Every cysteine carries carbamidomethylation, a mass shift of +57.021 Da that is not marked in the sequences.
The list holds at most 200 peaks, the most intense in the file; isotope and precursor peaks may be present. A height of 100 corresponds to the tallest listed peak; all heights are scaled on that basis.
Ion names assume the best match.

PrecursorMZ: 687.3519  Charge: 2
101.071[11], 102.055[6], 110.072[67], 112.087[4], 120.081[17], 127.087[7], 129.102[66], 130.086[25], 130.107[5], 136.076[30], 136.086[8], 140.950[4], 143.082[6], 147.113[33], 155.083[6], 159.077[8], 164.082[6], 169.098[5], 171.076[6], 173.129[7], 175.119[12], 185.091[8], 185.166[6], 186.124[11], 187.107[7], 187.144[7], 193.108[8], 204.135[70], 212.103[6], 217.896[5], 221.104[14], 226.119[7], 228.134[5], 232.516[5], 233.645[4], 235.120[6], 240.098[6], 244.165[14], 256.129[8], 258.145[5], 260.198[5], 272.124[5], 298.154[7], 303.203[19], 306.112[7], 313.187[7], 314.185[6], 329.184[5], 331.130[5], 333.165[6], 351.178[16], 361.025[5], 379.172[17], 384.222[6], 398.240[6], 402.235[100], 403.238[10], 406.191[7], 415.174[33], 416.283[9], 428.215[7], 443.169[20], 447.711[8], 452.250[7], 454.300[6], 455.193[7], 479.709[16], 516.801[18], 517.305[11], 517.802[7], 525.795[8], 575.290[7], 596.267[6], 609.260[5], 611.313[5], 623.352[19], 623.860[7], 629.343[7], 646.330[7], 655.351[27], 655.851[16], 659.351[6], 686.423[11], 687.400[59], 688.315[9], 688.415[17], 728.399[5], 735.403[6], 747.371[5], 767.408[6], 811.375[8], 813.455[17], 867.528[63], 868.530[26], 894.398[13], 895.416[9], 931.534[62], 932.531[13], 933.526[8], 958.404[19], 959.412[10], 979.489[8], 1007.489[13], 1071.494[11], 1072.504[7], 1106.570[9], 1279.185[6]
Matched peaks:
m/z 147.11: y(1) +K
m/z 204.14: y(2) +G
m/z 303.20: y(3) +V
m/z 416.28: y(4) +L
m/z 735.40: y(7) +TAM(+15.99)
m/z 931.53: y(9) +PV
m/z 159.08: b(2) +AS
m/z 306.11: b(3) +M(+15.99)
m/z 443.17: b(4) +H
m/z 811.38: b(8)
m/z 406.19: b(8)(2+)
m/z 958.40: b(9) +M(+15.99)
m/z 479.71: b(9)(2+)
m/z 1071.49: b(10) +L
m/z 129.10: y(1)-18
m/z 130.09: y(1)-17
m/z 186.12: y(2)-18
m/z 187.11: y(2)-17
m/z 867.53: y(9)-64
m/z 525.80: y(10)-18(2+)
m/z 379.17: b(4)-64
m/z 575.29: b(6)-64
m/z 1007.49: b(10)-64
m/z 1106.57: b(11)-64
m/z 415.17: a(4)
m/z 655.35: prec-64(2+)
m/z 110.07: imm(H)
m/z 130.11: y(1)-18 13C
m/z 655.85: prec-64(2+) 13C
m/z 868.53: y(9)-64 13C
m/z 932.53: y(9) 13C
m/z 959.41: b(9) 13C
m/z 1072.50: b(10) 13C
Ranking:
1. ASM(+15.99)HPVTAM(+15.99)LVGK 99%
Chemical formula: C58H100N16O18S2
Theoretical neutral mass: 1372.6843 Da
Intensity explained: 49%
Protein: Leukotriene A-4 hydrolase (LTA4H, P09960)
Organism: Homo sapiens

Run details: Taxonomy: Homo sapiens. Enzyme: trypsin. Instrument = Q Exactive Plus; fragmentation = HCD.